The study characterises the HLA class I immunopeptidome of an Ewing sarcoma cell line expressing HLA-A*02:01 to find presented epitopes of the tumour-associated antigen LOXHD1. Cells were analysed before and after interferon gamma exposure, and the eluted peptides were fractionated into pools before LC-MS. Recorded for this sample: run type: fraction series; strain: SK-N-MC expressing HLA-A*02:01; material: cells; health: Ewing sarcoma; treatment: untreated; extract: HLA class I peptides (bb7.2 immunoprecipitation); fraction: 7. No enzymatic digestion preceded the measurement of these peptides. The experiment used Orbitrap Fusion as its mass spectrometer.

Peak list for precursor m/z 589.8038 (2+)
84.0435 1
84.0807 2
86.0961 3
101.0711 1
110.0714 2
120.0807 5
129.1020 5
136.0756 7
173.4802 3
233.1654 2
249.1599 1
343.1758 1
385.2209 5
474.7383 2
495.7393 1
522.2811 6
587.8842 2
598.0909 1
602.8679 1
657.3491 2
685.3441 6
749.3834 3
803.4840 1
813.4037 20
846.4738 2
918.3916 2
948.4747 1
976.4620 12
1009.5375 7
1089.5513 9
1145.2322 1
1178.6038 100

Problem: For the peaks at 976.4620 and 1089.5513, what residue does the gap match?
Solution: Measured gap 113.0893 versus residue mass 113.0841: a match to leucine or isoleucine (L/I).

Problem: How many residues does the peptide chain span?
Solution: The peptide is 9 residues long.

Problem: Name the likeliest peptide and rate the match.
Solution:
#1 RLDHYQYLA	99%

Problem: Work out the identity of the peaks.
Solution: 84.0435 (immonium Q-NH3), 86.0961 (immonium L/I), 101.0711 (immonium Q), 110.0714 (immonium H), 136.0756 (immonium Y), 343.1758 (b5 2+), 385.2209 (b3), 522.2811 (b4), 657.3491 (a5), 685.3441 (b5), 813.4037 (b6), 948.4747 (a7), 976.4620 (b7), 1089.5513 (b8), 1178.6038 (prec)

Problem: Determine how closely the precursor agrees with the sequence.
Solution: theoretical_mz=589.8013; error=+4.3 ppm.

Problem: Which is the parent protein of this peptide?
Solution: Bridge-like lipid transfer protein family member 3A (BLTP3A, Q6BDS2), residues 829 to 837.

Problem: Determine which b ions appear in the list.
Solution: b3, b4, b5, b6, b7 and b8.